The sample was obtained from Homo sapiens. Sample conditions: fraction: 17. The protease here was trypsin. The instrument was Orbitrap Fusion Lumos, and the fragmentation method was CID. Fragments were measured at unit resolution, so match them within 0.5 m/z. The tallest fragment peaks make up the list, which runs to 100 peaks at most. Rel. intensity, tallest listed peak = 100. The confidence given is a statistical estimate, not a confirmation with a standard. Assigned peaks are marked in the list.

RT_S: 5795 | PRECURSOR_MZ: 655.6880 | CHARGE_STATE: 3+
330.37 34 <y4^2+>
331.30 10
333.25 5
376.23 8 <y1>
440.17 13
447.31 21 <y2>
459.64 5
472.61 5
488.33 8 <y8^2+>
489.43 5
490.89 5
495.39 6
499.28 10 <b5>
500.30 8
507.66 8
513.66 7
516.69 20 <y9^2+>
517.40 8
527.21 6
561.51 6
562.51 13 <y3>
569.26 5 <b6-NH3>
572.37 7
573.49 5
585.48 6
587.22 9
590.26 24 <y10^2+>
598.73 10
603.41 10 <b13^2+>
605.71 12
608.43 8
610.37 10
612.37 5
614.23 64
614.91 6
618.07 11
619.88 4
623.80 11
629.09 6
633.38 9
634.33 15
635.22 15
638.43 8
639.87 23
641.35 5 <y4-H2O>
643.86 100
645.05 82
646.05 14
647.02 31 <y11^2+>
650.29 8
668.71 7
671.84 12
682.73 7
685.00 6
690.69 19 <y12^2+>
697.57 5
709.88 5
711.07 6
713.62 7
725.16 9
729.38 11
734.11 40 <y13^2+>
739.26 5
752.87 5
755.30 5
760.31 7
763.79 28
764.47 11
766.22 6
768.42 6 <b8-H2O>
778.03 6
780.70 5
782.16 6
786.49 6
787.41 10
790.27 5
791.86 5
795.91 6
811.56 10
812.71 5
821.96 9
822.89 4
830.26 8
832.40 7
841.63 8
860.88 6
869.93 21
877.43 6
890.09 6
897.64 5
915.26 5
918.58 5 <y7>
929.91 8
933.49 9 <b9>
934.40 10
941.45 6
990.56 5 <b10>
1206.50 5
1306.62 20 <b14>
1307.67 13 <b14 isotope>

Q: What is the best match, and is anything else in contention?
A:
1. LGNTISSLFGGGTTPDAK(tmt) (confidence 99%)